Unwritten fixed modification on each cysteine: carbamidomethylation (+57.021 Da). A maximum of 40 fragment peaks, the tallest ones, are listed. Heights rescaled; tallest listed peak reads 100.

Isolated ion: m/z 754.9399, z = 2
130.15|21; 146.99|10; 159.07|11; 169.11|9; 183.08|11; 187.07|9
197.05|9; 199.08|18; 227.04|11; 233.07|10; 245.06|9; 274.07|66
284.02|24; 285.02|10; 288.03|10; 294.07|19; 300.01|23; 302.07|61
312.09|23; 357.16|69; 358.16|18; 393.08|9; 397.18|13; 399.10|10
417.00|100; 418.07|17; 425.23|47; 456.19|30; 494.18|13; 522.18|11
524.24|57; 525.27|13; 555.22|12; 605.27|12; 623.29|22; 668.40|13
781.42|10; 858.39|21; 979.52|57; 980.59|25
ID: DWDLPTILVVPIK
Reliability: 99%
Mods: none
Formula: C73H117N15O19
Precursor error: +0.2 ppm
Intensity explained: 56%
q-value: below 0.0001
Species: Trichodesmium erythraeum
Stretches of unproven order: D1-W2, P5-T6, P11-I12
Ions assigned:
- y1, 146.99
- y3, 357.16
- y4, 456.19
- y5, 555.22
- y6, 668.40
- y7, 781.42
- y9, 979.52
- b2, 302.07
- b3, 417.00
- b2-H2O, 284.02
- b3-H2O, 399.10
- a2, 274.07
- immonium W, 159.07
- y3 iso1, 358.16
- b3 iso1, 418.07
- y9 iso1, 980.59

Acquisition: The origin of the sample is Trichodesmium erythraeum IMS101. The peptides result from digestion with trypsin. Measured on Orbitrap Fusion. Expect fragment mass errors of up to 0.5 m/z.